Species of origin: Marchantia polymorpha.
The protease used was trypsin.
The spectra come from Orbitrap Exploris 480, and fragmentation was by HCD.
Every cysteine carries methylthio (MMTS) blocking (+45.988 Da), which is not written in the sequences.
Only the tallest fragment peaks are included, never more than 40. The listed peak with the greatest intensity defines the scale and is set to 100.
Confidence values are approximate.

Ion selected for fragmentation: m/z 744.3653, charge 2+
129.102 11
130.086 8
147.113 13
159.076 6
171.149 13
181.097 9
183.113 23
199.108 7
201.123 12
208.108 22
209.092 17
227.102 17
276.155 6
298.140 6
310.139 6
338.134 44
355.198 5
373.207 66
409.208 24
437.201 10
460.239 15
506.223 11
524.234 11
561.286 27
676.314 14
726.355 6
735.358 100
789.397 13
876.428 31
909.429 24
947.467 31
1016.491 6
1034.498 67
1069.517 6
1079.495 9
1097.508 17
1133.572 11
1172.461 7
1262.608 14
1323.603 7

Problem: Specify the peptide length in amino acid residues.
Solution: 14 residues long.

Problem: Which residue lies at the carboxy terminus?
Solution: K, that is, lysine.

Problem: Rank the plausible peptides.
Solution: QPEVSASLDTSPEK
Confidence: 0.99

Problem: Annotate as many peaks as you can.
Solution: y1-H2O at 129.102, y1-NH3 at 130.086, y1 at 147.113, int SA at 159.076, int SL-H2O at 183.113, int PE-CO at 199.108, int SL at 201.123, b2-H2O at 208.108, b2-NH3 at 209.092, int PE at 227.102, y2 at 276.155, b3-NH3 at 338.134, y3-H2O at 355.198, y3 at 373.207, b4-NH3 at 437.201, y4 at 460.239, b5-NH3 at 524.234, y5 at 561.286, y6 at 676.314, parent-H2O^2 at 735.358, y7 at 789.397, y8 at 876.428, b9-H2O at 909.429, y9 at 947.467, y10-H2O at 1016.491, y10 at 1034.498, b11-H2O at 1097.508, y11 at 1133.572, y12 at 1262.608, b13-H2O at 1323.603